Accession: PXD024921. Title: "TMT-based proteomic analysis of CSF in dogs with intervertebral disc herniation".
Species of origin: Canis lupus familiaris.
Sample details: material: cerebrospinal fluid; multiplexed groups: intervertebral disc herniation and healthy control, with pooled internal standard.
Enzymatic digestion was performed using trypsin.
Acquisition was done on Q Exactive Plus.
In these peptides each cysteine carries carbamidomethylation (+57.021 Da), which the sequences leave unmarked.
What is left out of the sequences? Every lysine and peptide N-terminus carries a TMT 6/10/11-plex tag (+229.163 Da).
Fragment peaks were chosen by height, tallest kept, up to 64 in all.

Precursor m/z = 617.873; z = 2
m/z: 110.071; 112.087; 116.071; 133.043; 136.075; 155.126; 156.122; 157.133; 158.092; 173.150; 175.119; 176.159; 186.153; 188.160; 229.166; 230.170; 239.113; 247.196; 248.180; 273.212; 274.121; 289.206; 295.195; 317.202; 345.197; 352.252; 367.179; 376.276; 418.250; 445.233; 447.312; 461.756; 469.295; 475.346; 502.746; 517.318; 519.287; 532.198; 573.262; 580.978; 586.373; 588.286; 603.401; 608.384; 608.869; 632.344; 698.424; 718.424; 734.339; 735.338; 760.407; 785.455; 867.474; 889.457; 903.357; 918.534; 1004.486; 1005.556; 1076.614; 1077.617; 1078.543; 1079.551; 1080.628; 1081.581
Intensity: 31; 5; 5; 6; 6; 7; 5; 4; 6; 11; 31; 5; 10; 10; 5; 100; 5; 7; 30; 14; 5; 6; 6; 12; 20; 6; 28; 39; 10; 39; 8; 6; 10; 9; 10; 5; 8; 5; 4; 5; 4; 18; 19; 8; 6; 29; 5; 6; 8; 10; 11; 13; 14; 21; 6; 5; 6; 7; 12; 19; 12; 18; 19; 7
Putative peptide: STVDQVK - 0.99
Chemical formula: C48[13C]8H97N11[15N]2O17
Bonds covered: 6 of 6
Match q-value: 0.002
Precursor neutral mass: 1233.731 Da
Peptide ends: one end was not made by the enzyme
Interpreted peaks: 376.276 -> y(1) +K; 475.346 -> y(2) +V; 603.401 -> y(3) +Q; 718.424 -> y(4) +D; 317.202 -> b(1) +S; 418.250 -> b(2) +T; 517.318 -> b(3) +V; 632.344 -> b(4) +D; 760.407 -> b(5) +Q; 586.373 -> y(3)-17; 289.206 -> a(1); 608.869 -> p-18^2; 230.170 -> intact tag